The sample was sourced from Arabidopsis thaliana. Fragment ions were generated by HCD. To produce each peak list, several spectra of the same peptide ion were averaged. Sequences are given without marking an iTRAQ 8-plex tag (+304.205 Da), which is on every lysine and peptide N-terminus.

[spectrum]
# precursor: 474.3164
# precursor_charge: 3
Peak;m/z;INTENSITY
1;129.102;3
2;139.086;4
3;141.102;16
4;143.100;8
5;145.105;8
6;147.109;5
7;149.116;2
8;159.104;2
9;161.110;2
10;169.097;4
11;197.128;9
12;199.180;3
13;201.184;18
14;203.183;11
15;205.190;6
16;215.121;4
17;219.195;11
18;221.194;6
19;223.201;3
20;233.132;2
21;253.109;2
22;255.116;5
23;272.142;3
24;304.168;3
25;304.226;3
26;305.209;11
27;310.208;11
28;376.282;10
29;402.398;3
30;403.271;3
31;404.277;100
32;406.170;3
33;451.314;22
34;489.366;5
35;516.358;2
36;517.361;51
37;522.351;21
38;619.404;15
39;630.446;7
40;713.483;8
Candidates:
- VIITAPAK	99%
Elemental formula: C52[13C]14H117N15[15N]2O16 | Theoretical neutral mass: 1419.9275 Da | Cleavages seen: 6 of 7 | From protein: Glyceraldehyde-3-phosphate dehydrogenase GAPB, chloroplastic (GAPB, P25857) | Residues: 199-206 | Organism: Arabidopsis thaliana | Order not shown by the fragments: T4-A5
Assignments:
AP-CO internal	141.102
AP internal	169.097
tag ion	305.209
y3++	310.208
a1	376.282
b1	404.277
y1	451.314
a2	489.366
b2	517.361
y2	522.351
y3	619.404
b3	630.446
b4-H2O	713.483